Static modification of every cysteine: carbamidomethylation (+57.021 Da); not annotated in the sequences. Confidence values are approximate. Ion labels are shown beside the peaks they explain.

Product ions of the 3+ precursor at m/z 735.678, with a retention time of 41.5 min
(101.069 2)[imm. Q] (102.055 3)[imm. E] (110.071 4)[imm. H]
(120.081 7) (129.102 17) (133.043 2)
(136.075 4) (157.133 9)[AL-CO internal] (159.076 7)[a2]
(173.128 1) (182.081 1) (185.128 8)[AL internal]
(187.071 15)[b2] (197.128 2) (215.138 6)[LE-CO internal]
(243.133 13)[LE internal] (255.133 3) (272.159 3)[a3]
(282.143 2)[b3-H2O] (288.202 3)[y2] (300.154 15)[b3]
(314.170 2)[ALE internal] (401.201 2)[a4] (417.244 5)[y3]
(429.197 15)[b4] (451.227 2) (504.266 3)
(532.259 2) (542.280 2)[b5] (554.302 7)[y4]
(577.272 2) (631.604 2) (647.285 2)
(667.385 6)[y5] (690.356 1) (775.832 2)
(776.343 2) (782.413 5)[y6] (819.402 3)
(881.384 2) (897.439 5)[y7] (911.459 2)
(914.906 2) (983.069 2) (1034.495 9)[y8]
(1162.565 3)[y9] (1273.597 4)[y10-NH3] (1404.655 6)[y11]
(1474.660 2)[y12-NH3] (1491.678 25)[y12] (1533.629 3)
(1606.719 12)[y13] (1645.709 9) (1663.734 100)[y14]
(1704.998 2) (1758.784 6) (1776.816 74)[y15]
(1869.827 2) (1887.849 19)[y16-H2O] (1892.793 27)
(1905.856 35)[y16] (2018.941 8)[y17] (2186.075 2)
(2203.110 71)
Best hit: DALEIGDSNQQHDDIHERL
ID confidence: firm
Modified residues: none | Formula: C90H141N29O36 | Calculated mass: 2204.0094 Da | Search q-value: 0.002 | Stretches of unproven order: D1-A2, N9-Q10, R18-L19

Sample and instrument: The analysed material came from Mus musculus. Sample conditions: extract: 80% acetonitrile supernatant, HLB solid phase extraction, reduced and alkylated peptides. Measurement was carried out with no protease digestion. MS/MS acquired on Q Exactive.